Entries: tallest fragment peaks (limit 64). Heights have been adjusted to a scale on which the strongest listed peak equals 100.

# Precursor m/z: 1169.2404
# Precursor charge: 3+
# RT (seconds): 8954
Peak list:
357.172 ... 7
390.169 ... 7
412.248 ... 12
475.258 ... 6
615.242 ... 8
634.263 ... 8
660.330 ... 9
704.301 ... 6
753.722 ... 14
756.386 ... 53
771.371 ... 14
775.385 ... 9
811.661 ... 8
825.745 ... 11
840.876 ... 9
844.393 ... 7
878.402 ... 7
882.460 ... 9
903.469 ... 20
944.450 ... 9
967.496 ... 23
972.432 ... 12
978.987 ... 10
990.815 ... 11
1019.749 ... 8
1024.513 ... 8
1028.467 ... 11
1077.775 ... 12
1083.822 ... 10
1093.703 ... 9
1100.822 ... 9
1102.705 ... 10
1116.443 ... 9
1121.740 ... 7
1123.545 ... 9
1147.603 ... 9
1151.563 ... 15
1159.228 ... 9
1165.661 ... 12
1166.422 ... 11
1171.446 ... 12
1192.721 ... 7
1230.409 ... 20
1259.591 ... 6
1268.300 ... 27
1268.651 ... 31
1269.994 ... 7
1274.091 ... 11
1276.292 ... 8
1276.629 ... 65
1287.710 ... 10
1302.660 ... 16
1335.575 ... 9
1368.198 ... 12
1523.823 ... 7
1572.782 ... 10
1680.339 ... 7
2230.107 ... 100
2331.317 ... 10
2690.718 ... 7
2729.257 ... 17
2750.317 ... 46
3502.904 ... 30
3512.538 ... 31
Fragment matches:
mz,ion
390.169,ELM[+15.9949] internal
756.386,y7
771.371,b7
882.460,b16(2+)
903.469,y8
967.496,b9
1147.603,b11-H2O
1259.591,y11-NH3
1276.629,y11
1368.198,y24(2+)
1572.782,b28(2+)
1680.339,b30(2+)
2230.107,b20
2750.317,b24
Interpretation: SAIRDNNPVVVLENELM[+15.9949]YGVPFEFPPEAQSK
ID confidence: 90%
Other possibilities: nothing close
PTMs: oxidation on M17
Calculated monoisotopic mass: 3504.7235 Da
Explained intensity: 40%
Backbone bonds with an ion: 8 of 30
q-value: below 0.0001
Protein's organism: Homo sapiens
Measured neutral mass: 3504.699 Da
Residues the ladder does not order: S1-N7, P8-V9, V10-L16, M17-V20, P21-E23, P25-A28, Q29-S30

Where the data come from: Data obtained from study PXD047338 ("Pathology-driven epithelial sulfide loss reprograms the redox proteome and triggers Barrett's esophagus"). Sample: Homo sapiens. Experimental condition: material: esophageal biopsy. Digestion of the proteins employed trypsin. The data come from timsTOF Pro 2.